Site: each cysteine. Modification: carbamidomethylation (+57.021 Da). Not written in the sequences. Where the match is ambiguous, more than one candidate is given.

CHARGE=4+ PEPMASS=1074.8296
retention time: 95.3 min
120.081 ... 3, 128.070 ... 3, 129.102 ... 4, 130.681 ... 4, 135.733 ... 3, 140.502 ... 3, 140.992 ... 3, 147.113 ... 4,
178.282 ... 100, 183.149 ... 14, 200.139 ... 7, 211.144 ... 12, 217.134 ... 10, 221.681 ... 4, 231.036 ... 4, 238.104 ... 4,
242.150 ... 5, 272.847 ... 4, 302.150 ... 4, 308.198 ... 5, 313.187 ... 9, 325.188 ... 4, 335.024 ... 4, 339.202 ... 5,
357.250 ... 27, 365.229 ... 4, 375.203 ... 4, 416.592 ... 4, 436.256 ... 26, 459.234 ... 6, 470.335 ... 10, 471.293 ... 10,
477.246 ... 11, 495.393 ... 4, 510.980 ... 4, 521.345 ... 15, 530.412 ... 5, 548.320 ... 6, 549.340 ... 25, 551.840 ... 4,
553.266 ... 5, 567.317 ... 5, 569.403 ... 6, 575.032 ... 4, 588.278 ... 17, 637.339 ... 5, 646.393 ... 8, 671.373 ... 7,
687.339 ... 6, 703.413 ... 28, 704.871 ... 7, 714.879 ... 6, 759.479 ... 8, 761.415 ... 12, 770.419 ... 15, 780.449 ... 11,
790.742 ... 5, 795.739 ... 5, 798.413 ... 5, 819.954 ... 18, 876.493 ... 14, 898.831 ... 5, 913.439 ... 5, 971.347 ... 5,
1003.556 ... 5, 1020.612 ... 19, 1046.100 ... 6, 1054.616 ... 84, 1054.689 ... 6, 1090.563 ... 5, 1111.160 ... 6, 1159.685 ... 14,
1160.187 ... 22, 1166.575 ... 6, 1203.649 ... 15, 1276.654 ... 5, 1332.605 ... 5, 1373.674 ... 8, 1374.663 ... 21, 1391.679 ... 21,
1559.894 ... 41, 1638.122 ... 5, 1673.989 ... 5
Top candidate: QVDKLSSSFGNLDPFGTGQPLPPLQIPQQTAQHSIVLPLK [90%]
Molecular formula: C195H311N51O58
Theoretical neutral mass: 4295.2954 Da
Share of listed intensity explained: 49%
Cleavages seen: 11 of 39
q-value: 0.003
From protein: Protein transport protein Sec31A (SEC31A, O94979)
Protein's organism: Homo sapiens
Measured neutral mass: 4295.289 Da
Interpreted peaks:
m/z 120.081: immonium F
m/z 129.102: y_1-H2O
m/z 147.113: y_1
m/z 200.139: a_2
m/z 302.150: internal-PFG
m/z 308.198: internal-PLP
m/z 339.202: internal-QPL
m/z 357.250: y_3
m/z 436.256: internal-QPLP
m/z 470.335: y_4
m/z 549.340: internal-PPLQI
m/z 567.317: b_5-NH3
m/z 569.403: y_5
m/z 588.278: internal-PFGTGQ
m/z 646.393: internal-PLPPLQ
m/z 671.373: b_6
m/z 687.339: b_13-H2O++
m/z 703.413: y_19+++
m/z 780.449: y_14++
m/z 1046.100: y_19-NH3++
m/z 1054.616: y_19++
m/z 1111.160: y_20++
m/z 1159.685: y_21++
m/z 1160.187: y_21++ isotope
m/z 1276.654: b_12
m/z 1373.674: b_13-H2O
m/z 1374.663: b_13-NH3
m/z 1391.679: b_13
m/z 1559.894: y_14

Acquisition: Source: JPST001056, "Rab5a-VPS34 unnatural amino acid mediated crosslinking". The biological source of the sample is Homo sapiens. Sample details: material: SDS-PAGE gel band of crosslinked product (~126 kDa); treatment: crosslinking with Rab5a(Q79L)-GTP carrying BrCO6K at position 84; crosslinking partner: VPS34 complex II. Cleavage enzyme: trypsin. Acquired on Orbitrap Fusion Lumos.